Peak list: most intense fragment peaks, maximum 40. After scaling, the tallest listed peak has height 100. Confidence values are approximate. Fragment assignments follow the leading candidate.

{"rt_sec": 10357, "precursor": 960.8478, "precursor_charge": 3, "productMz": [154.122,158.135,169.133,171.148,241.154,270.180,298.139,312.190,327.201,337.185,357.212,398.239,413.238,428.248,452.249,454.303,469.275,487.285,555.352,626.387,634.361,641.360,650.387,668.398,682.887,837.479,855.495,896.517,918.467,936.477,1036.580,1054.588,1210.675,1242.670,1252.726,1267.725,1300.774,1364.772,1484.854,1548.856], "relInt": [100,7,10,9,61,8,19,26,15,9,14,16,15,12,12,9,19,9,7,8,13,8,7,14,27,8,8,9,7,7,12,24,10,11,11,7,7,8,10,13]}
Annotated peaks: 1267.725 -> y13 | 634.361 -> y13++ | 1364.772 -> y14 | 682.887 -> y14++ | 1548.856 -> y16 | 1242.670 -> y27++ | 298.139 -> b3 | 1300.774 -> y14-CH4SO | 1484.854 -> y16-CH4SO | 1210.675 -> y27-CH4SO++
Likeliest peptide: (+42.01)-SAPVPPAAPTSVGSAPSPPPGVGALM(+15.99)LIAGR
Assignment confidence: weak, 60%
Alternative assignments: another sequence or form - weak, 40%

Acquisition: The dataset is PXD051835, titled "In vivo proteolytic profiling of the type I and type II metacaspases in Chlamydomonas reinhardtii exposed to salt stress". The sample analysed here came from Chlamydomonas reinhardtii. Sample details: material: cells; extract: N-terminal peptides enriched by strong cation exchange; mix: wild type (light label) and metacaspase mutant (heavy label). enzyme=trypsin. The instrument was Q Exactive HF, and the fragmentation method was HCD.